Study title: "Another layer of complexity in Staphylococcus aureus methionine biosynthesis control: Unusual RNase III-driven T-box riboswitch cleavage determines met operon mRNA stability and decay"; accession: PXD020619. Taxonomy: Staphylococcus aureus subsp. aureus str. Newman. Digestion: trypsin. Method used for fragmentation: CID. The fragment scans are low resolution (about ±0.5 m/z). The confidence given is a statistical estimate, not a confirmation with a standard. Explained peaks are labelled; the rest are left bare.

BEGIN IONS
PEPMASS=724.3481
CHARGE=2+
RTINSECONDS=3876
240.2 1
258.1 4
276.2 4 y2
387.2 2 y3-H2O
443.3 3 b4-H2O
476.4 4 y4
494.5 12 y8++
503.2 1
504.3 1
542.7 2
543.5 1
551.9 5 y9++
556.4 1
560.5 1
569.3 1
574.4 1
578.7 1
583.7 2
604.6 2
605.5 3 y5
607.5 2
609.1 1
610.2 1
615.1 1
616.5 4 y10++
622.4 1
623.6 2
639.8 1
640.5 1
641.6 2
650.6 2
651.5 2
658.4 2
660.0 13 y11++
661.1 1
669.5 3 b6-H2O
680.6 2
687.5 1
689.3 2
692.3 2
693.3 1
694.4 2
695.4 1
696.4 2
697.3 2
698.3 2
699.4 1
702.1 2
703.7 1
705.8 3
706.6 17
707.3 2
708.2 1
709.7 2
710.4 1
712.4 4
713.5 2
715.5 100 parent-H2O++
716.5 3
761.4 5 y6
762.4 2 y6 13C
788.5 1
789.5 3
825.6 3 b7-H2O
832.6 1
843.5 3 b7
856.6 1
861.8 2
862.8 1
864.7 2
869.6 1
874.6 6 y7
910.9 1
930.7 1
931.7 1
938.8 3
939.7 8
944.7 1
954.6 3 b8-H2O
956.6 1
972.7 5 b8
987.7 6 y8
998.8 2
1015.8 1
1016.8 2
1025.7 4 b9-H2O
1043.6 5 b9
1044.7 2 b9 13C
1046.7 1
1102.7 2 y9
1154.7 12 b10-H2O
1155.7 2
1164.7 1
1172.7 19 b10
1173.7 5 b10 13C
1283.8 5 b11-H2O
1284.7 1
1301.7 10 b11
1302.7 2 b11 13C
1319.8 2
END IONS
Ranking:
* ESEDLLREAEEK	0.99
Modifications: none
Monoisotopic mass: 1446.6838 Da
Precursor error: -1.5 ppm
Bond coverage: 11 of 11
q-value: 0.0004
Source protein: Ribonuclease J 2 (rnj2, Q99UJ7)
Residues: 498-509
Taxon: Staphylococcus aureus
Neutral mass: 1446.682 Da
Residues whose order the peaks leave open: none